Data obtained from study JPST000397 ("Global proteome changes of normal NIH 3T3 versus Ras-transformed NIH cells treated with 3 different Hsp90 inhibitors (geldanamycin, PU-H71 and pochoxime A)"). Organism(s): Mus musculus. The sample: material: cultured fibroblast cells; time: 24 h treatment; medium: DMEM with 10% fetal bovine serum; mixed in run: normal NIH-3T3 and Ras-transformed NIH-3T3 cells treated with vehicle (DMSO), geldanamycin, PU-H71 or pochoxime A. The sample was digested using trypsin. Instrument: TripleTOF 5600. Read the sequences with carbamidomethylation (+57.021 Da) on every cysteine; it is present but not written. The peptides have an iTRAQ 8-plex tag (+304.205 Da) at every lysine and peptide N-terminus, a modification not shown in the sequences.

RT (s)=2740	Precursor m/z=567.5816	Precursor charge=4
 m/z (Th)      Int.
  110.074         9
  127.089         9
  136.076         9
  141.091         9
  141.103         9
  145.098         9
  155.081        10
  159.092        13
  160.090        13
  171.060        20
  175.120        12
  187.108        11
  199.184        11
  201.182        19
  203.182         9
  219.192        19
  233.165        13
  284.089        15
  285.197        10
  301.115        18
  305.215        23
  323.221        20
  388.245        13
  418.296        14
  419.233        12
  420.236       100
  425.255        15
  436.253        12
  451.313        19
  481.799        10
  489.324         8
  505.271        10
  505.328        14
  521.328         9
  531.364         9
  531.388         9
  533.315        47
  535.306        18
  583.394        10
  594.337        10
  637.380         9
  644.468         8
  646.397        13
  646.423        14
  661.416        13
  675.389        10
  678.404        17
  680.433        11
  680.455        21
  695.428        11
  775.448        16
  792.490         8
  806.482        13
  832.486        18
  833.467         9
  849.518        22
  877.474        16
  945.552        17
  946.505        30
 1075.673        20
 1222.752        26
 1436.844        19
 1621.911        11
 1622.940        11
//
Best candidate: DLLGQDVFLIGPPGPLRR, probability 0.99
PTMs: only the fixed ones | Calculated monoisotopic mass: 2266.3104 Da | Precursor mass error: -5.8 ppm | Matched intensity: 49% | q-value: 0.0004 | Taxon: Mus musculus | Residues the ladder does not order: G4-Q5, P13-R17
Annotated peaks: 155.08: internal-GP | 175.12: y1 | 301.12: internal-GQD | 305.22: intact tag | 420.24: b1 | 425.26: y8++ | 481.80: y9++ | 505.33: a2 | 533.32: b2 | 646.40: b3 | 661.42: y12++ | 678.40: y6-NH3 | 695.43: y6 | 775.45: y7-NH3 | 792.49: y7 | 832.49: y8-NH3 | 849.52: y8 | 945.55: y9-NH3 | 946.51: b6 | 1075.67: y10 | 1222.75: y11 | 1436.84: y13 | 1621.91: y15